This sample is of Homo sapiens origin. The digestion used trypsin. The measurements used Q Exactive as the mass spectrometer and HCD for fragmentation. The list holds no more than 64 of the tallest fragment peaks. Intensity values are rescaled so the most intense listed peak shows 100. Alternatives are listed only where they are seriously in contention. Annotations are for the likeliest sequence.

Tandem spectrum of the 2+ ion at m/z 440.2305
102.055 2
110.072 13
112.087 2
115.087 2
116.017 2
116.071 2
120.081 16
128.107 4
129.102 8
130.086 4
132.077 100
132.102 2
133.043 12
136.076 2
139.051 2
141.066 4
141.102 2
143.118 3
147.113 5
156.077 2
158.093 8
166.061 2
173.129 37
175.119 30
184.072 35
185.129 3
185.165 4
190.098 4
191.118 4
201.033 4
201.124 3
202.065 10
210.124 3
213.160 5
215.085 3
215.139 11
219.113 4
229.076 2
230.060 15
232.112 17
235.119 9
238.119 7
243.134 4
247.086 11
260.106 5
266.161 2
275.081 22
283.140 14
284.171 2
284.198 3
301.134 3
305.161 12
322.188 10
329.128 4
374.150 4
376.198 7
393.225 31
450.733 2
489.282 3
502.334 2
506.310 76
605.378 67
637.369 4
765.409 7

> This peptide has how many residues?
Peptide length = 7 residues.

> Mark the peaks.
175.119 (y1), 322.188 (y2), 393.225 (y3), 506.310 (y4), 605.378 (y5), 765.409 (y6), 275.081 (b2), 374.150 (b3), 158.093 (y1-NH3), 305.161 (y2-NH3), 376.198 (y3-NH3), 489.282 (y4-NH3), 247.086 (a2), 185.129 (internal LA), 185.165 (internal VL-CO), 191.118 (internal AF-CO), 213.160 (internal VL), 219.113 (internal AF), 232.112 (internal C[Carbamidomethyl]V-CO), 260.106 (internal C[Carbamidomethyl]V), 284.198 (internal VLA), 112.087 (immonium R-NH3), 120.081 (immonium F), 133.043 (immonium C(cam))

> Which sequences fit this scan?
[Carbamidomethyl]-GC[Carbamidomethyl]VLAFR [highly likely, 90%]

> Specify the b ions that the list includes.
b2 and b3.

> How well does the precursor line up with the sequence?
Theoretical m/z = 440.2289, thus error = +3.6 ppm.

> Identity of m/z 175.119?
m/z 175.119 is y1: the last residue (R), charge 1+.

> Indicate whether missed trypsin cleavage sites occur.
Zero.